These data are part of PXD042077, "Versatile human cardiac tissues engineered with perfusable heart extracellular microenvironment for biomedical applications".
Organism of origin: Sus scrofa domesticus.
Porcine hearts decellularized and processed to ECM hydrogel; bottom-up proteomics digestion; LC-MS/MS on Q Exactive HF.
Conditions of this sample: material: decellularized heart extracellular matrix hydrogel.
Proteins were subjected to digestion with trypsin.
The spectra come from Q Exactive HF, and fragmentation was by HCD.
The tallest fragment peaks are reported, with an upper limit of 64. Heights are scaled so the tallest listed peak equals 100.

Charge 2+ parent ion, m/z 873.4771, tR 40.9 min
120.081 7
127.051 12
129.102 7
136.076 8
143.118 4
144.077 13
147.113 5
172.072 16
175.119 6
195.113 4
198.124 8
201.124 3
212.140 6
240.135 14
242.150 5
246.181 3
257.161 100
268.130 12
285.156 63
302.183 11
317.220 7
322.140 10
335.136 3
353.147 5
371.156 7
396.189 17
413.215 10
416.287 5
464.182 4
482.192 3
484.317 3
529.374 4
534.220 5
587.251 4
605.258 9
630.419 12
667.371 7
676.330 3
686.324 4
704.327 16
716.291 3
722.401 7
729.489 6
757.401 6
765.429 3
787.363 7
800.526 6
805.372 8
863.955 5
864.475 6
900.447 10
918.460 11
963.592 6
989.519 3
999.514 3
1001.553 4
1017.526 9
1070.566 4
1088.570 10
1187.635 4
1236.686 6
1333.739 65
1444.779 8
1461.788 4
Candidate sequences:
1. [Carbamidomethyl]-NLQPGSEYAVTLVAVK (85%)
Chemical formula: C78H128N20O25 | Precursor mass error: +2.1 ppm | Share of listed intensity explained: 67% | Backbone bonds with an ion: 13 of 15 | Observed mass: 1744.940 Da | Residues whose order the peaks leave open: G5-E7
Fragment matches: 257.161 [a2], 1333.739 [y13], 285.156 [b2], 396.189 [b3-NH3], 172.072 [b1], 144.077 [a1], 268.130 [b2-NH3], 630.419 [y6], 413.215 [b3], 605.258 [internal-PGSEYA], 1444.779 [y14-NH3], 136.076 [imm. Y], 722.401 [y14-H2O²⁺], 371.156 [internal-PGSE], 317.220 [y3], 667.371 [y13²⁺], 129.102 [y1-H2O], 800.526 [y8], 963.592 [y9], 1236.686 [y12], 864.475 [p-H2O²⁺], 729.489 [y7], 147.113 [y1], 534.220 [internal-PGSEY], 416.287 [y4], 242.150 [internal-LQ], 1461.788 [y14], 529.374 [y5], 246.181 [y2], 201.124 [internal-VT]